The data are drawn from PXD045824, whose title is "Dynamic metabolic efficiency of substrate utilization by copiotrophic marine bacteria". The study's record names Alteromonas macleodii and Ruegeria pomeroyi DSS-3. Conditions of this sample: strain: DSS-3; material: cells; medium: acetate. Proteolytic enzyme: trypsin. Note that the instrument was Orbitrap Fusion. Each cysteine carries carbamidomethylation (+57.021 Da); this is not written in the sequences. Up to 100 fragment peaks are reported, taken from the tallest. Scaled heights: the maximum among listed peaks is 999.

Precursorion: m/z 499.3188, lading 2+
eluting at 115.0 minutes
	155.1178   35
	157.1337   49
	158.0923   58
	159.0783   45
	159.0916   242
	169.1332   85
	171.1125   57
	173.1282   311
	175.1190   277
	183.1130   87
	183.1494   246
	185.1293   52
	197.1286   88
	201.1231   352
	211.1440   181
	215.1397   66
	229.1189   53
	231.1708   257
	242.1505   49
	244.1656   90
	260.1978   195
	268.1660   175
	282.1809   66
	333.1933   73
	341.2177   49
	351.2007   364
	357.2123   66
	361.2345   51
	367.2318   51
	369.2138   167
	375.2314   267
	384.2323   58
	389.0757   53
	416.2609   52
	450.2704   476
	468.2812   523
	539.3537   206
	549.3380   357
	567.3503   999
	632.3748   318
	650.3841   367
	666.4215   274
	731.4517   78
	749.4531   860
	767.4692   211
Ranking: {"VPLGTVVTVL": "near certain, 99%"}
Mods: none
Molecular formula: C47H84N10O13
Calculated monoisotopic mass: 996.6219 Da
Mass error: +1.1 ppm
Intensity explained: 67%
Bond coverage: 6 of 9
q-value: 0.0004
From protein: ErfK/YbiS/YcfS/YnhG family protein/Tat domain protein (SPO0438, Q5LWA4)
Protein's organism: Ruegeria pomeroyi
Measured neutral mass: 996.623 Da
Order taken from the database: V1-P2, L3-G4, V9-L10
Fragment matches: {"159.0783": "internal-GT", "169.1332": "a2", "171.1125": "internal-LG", "173.1282": "internal-TV-CO", "183.1130": "internal-TV-H2O", "183.1494": "internal-PL-CO", "197.1286": "b2", "201.1231": "internal-TV", "211.1440": "internal-PL", "231.1708": "y2", "268.1660": "internal-PLG", "357.2123": "internal-GTVV", "367.2318": "b4", "369.2138": "internal-PLGT", "450.2704": "b5-H2O", "468.2812": "b5", "539.3537": "a6", "549.3380": "b6-H2O", "567.3503": "b6", "666.4215": "b7", "749.4531": "b8-H2O", "767.4692": "b8"}